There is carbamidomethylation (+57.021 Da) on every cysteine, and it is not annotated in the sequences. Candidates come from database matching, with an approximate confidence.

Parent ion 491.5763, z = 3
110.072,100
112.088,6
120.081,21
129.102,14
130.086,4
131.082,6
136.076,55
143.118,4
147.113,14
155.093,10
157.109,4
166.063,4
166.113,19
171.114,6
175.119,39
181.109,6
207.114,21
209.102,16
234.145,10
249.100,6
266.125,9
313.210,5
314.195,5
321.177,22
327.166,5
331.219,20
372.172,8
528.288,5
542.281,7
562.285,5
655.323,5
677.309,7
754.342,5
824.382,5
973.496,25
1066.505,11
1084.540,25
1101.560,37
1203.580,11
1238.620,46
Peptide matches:
1. YAHQSGFHVDRR | 0.99
Modified residues: none
Calculated mass: 1471.7069 Da
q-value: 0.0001
Precursor neutral mass: 1471.707 Da
Order taken from the database: S5-D10
Interpreted peaks:
| m/z | ion |
|---|---|
| 110.072 | imm H |
| 136.076 | imm Y |
| 1238.620 | y10 |
| 175.119 | y1 |
| 1101.560 | y9 |
| 973.496 | y8 |
| 1084.540 | y9-NH3 |
| 120.081 | imm F |
| 207.114 | a2 |
| 331.219 | y2 |
| 166.113 | y2 2+ |
| 209.102 | internal AH |
| 266.125 | internal HQ |
| 372.172 | b3 |
| 542.281 | y9-H2O 2+ |
| 112.088 | imm R-NH3 |
| 181.109 | internal AH-CO |
| 528.288 | y4-NH3 |
| 314.195 | y2-NH3 |
| 313.210 | y2-H2O |
| 655.323 | y11 2+ |
| 157.109 | y1-H2O |

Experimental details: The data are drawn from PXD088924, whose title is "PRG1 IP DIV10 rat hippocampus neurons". organism=Rattus norvegicus. The sample: material: primary hippocampal neurons, immunoprecipitate; time: 10 days in vitro. Proteins were proteolysed with trypsin. What were the spectra measured on? Q Exactive HF-X. Fragment m/z values are singly charged equivalents where a charge could be assigned, and as recorded otherwise.